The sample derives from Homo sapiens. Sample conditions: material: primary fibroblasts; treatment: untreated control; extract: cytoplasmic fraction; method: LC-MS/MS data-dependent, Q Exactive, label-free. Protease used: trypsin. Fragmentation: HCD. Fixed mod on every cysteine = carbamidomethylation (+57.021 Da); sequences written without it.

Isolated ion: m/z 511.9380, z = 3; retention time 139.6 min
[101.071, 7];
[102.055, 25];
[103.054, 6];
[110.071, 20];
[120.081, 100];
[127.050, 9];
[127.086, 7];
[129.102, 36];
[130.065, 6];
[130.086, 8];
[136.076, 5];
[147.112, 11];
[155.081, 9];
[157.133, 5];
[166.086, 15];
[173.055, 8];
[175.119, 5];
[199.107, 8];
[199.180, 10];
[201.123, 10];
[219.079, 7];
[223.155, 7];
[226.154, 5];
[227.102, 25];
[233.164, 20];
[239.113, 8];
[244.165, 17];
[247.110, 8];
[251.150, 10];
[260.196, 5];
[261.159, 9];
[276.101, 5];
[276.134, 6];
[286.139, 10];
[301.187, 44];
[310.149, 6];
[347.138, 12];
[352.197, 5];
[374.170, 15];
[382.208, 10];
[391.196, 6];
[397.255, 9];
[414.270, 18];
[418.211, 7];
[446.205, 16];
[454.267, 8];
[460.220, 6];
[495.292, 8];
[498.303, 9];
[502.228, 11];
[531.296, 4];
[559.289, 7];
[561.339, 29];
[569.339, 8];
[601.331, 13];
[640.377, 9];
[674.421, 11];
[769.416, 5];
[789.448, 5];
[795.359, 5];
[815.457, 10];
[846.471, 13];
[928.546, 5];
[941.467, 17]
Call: VM(+15.99)AGALEGDIFIGPK 0.50; else VM(+15.99)AGALEGDLFIGPK 0.50
Precursor neutral mass: 1532.792 Da
Peaks accounted for for the first candidate:
[101.071, 7] <unknown>;
[102.055, 25] <immonium E>;
[103.054, 6] <unknown>;
[110.071, 20] <unknown>;
[120.081, 100] <immonium F>;
[127.050, 9] <unknown>;
[127.086, 7] <unknown>;
[129.102, 36] <y(1)-H2O>;
[130.065, 6] <unknown>;
[130.086, 8] <y(1)-NH3>;
[136.076, 5] <unknown>;
[147.112, 11] <y(1)>;
[155.081, 9] <unknown>;
[157.133, 5] <unknown>;
[166.086, 15] <unknown>;
[173.055, 8] <unknown>;
[175.119, 5] <unknown>;
[199.107, 8] <unknown>;
[199.180, 10] <unknown>;
[201.123, 10] <unknown>;
[219.079, 7] <unknown>;
[223.155, 7] <unknown>;
[226.154, 5] <y(2)-H2O>;
[227.102, 25] <unknown>;
[233.164, 20] <unknown>;
[239.113, 8] <unknown>;
[244.165, 17] <y(2)>;
[247.110, 8] <b(2)>;
[251.150, 10] <unknown>;
[260.196, 5] <unknown>;
[261.159, 9] <unknown>;
[276.101, 5] <int M(+15.99)AG>;
[276.134, 6] <unknown>;
[286.139, 10] <int GDI>;
[301.187, 44] <y(3)>;
[310.149, 6] <unknown>;
[347.138, 12] <int M(+15.99)AGA>;
[352.197, 5] <unknown>;
[374.170, 15] <unknown>;
[382.208, 10] <b(5)-CH4SO>;
[391.196, 6] <unknown>;
[397.255, 9] <unknown>;
[414.270, 18] <y(4)>;
[418.211, 7] <a(5)>;
[446.205, 16] <b(5)>;
[454.267, 8] <unknown>;
[460.220, 6] <unknown>;
[495.292, 8] <b(6)-CH4SO>;
[498.303, 9] <unknown>;
[502.228, 11] <unknown>;
[531.296, 4] <a(6)>;
[559.289, 7] <b(6)>;
[561.339, 29] <y(5)>;
[569.339, 8] <unknown>;
[601.331, 13] <unknown>;
[640.377, 9] <unknown>;
[674.421, 11] <y(6)>;
[769.416, 5] <unknown>;
[789.448, 5] <y(7)>;
[795.359, 5] <unknown>;
[815.457, 10] <unknown>;
[846.471, 13] <y(8)>;
[928.546, 5] <unknown>;
[941.467, 17] <unknown>